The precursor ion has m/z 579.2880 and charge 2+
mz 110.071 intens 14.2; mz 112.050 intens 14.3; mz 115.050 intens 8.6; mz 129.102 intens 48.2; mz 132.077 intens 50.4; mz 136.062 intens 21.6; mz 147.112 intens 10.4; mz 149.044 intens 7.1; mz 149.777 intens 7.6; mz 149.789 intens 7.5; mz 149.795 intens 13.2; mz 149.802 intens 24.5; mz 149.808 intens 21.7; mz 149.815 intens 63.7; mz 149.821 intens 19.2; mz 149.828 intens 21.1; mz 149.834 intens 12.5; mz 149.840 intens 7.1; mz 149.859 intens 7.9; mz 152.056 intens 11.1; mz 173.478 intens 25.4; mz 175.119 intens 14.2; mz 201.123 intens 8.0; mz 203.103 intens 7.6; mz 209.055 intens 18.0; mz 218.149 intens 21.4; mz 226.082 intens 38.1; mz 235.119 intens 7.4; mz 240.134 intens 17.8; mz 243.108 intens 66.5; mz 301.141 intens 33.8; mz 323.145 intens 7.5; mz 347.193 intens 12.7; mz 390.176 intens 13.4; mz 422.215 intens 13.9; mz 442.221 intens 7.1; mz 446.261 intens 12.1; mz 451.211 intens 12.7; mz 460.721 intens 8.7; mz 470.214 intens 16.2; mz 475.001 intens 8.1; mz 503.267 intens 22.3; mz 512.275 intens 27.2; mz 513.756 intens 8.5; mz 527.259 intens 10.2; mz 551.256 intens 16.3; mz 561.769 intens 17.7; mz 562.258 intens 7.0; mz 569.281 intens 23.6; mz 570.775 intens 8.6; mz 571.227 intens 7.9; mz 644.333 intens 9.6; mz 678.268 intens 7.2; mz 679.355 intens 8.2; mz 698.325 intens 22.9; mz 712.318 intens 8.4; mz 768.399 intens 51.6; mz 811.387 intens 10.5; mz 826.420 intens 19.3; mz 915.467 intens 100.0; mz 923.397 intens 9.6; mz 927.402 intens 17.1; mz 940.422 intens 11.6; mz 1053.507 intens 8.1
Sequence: NQFGGHAVEKA
Est. probability: 99%
Chemical formula: C50H76N16O16; Monoisotopic mass: 1156.5625 Da; Share of listed intensity explained: 34%; Bond coverage: 5 of 10; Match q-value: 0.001; Protein's organism: Alicyclobacillus acidoterrestris; Neutral mass: 1156.561 Da; Residues whose order the peaks leave open: N1-Q2, G4-A7, K10-A11
Peak labels:
mz 110.071 intens 14.2 [imm. H]; mz 112.050 intens 14.3 [unknown]; mz 115.050 intens 8.6 [unknown]; mz 129.102 intens 48.2 [unknown]; mz 132.077 intens 50.4 [unknown]; mz 136.062 intens 21.6 [unknown]; mz 147.112 intens 10.4 [unknown]; mz 149.044 intens 7.1 [unknown]; mz 149.777 intens 7.6 [unknown]; mz 149.789 intens 7.5 [unknown]; mz 149.795 intens 13.2 [unknown]; mz 149.802 intens 24.5 [unknown]; mz 149.808 intens 21.7 [unknown]; mz 149.815 intens 63.7 [unknown]; mz 149.821 intens 19.2 [unknown]; mz 149.828 intens 21.1 [unknown]; mz 149.834 intens 12.5 [unknown]; mz 149.840 intens 7.1 [unknown]; mz 149.859 intens 7.9 [unknown]; mz 152.056 intens 11.1 [unknown]; mz 173.478 intens 25.4 [unknown]; mz 175.119 intens 14.2 [unknown]; mz 201.123 intens 8.0 [y2-NH3]; mz 203.103 intens 7.6 [unknown]; mz 209.055 intens 18.0 [unknown]; mz 218.149 intens 21.4 [y2]; mz 226.082 intens 38.1 [b2-NH3]; mz 235.119 intens 7.4 [unknown]; mz 240.134 intens 17.8 [unknown]; mz 243.108 intens 66.5 [b2]; mz 301.141 intens 33.8 [unknown]; mz 323.145 intens 7.5 [int GGHA]; mz 347.193 intens 12.7 [y3]; mz 390.176 intens 13.4 [b3]; mz 422.215 intens 13.9 [unknown]; mz 442.221 intens 7.1 [unknown]; mz 446.261 intens 12.1 [y4]; mz 451.211 intens 12.7 [unknown]; mz 460.721 intens 8.7 [unknown]; mz 470.214 intens 16.2 [unknown]; mz 475.001 intens 8.1 [unknown]; mz 503.267 intens 22.3 [unknown]; mz 512.275 intens 27.2 [unknown]; mz 513.756 intens 8.5 [y10-NH3^2]; mz 527.259 intens 10.2 [unknown]; mz 551.256 intens 16.3 [unknown]; mz 561.769 intens 17.7 [unknown]; mz 562.258 intens 7.0 [unknown]; mz 569.281 intens 23.6 [unknown]; mz 570.775 intens 8.6 [prec-NH3^2]; mz 571.227 intens 7.9 [unknown]; mz 644.333 intens 9.6 [unknown]; mz 678.268 intens 7.2 [unknown]; mz 679.355 intens 8.2 [unknown]; mz 698.325 intens 22.9 [unknown]; mz 712.318 intens 8.4 [b7]; mz 768.399 intens 51.6 [y8]; mz 811.387 intens 10.5 [b8]; mz 826.420 intens 19.3 [unknown]; mz 915.467 intens 100.0 [y9]; mz 923.397 intens 9.6 [b9-NH3]; mz 927.402 intens 17.1 [unknown]; mz 940.422 intens 11.6 [b9]; mz 1053.507 intens 8.1 [unknown]

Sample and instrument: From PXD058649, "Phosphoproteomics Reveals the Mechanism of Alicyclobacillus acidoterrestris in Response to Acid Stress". In terms of species, the sample is from Alicyclobacillus acidoterrestris. The sample: material: cells; medium: AAM medium. Proteins were subjected to digestion with trypsin. The spectra come from Q Exactive HF, and fragmentation was by HCD.